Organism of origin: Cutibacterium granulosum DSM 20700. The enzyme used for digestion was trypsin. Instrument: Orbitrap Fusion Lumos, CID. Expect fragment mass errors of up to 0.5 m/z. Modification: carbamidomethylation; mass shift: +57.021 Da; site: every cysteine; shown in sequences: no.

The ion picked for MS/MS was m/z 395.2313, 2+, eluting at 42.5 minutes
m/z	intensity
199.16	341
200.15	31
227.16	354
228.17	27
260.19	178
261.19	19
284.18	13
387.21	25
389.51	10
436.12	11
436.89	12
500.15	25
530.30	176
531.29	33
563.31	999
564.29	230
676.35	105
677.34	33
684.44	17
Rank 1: ILGMDIK
Chance of being right: 99%
Runners-up: none
Chemical formula: C35H64N8O10S | Intensity explained: 94% | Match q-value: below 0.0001 | Species: Cutibacterium granulosum
Peak annotations: {"y2": 260.19, "y5": 563.31, "y6": 676.35, "b2": 227.16, "b3": 284.18, "b5": 530.30, "a2": 199.16, "a4": 387.21, "b5 isotope": 531.29, "y5 isotope": 564.29, "y6 isotope": 677.34}